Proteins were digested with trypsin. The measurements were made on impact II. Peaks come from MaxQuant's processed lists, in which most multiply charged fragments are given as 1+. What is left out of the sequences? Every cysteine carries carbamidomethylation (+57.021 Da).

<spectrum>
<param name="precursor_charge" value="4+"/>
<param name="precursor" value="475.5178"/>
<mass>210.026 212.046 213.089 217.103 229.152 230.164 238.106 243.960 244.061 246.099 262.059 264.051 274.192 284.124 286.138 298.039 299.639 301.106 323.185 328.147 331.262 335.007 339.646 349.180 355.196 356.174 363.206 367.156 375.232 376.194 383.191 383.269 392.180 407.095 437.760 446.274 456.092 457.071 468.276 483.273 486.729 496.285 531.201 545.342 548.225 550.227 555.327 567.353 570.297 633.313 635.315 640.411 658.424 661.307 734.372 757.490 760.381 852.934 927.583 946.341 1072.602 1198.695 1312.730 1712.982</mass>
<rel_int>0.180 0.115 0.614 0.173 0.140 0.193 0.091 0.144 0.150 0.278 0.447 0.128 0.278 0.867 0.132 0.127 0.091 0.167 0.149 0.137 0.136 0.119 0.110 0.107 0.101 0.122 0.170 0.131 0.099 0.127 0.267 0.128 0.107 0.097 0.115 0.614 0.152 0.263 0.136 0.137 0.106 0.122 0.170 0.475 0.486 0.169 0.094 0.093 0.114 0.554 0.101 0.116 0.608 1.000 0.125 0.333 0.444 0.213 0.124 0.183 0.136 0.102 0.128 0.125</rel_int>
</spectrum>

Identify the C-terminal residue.
R = arginine.

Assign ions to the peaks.
y2 +VR at 274.192, y3 +T at 375.232, y4 +A at 446.274, y5 +V at 545.342, y6 +L at 658.424, y7 +V at 757.490, y9 +AV at 927.583, b5 at 548.225, b6 +L at 661.307, b7 +V at 760.381, b9^2+ +PD at 486.729, y6-H2O at 640.411, b5-NH3 at 531.201, a6 at 633.313, internal PDA at 284.124, internal DAV at 286.138, internal VPDA at 383.191

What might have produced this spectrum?
CRSSGLVPDAVVLVATVR, probability 99%

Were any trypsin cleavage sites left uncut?
1, located after R2.

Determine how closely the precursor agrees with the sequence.
The m/z should be 475.5175 in theory, so the error is +0.7 ppm.

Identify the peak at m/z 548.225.
The ion at m/z 548.225 is b5, corresponding to the first 5 residues (CRSSG), charge 1+.

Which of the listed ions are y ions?
y2, y3, y4, y5, y6, y7 and y9.